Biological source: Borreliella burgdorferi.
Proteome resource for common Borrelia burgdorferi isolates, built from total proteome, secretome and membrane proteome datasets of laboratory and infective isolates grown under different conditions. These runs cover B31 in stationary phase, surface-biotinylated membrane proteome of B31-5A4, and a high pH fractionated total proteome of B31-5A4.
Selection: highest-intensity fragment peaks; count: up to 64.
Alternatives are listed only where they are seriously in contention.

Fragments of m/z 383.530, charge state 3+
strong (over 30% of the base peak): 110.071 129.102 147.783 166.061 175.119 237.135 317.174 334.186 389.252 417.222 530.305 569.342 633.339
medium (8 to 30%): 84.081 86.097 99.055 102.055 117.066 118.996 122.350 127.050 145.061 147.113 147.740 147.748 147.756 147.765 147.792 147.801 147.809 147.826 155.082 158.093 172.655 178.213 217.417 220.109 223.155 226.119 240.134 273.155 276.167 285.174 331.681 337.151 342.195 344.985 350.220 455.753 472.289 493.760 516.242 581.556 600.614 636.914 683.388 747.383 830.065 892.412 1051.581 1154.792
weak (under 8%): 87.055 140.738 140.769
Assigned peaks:
84.081,imm(K-NH3)
86.097,imm(L/I)
87.055,imm(N)
102.055,imm(E)
117.066,a2
127.050,b2-H2O
145.061,b2
158.093,y1-NH3
175.119,y1
276.167,y2
285.174,y5-CH4SO++
317.174,y5++
389.252,y3
472.289,y4-CH4SO
493.760,y8-H2O++
516.242,b5
569.342,y5-CH4SO
633.339,y5
683.388,y6-CH4SO
747.383,y6
Ranking:
1. GSEKNPM[Oxidation]LTR | 99%
PTMs: oxidation on M7
Calculated monoisotopic mass: 1147.5656 Da
Explained intensity: 35%
Stretches of unproven order: G1-S2, E3-K4, P6-M7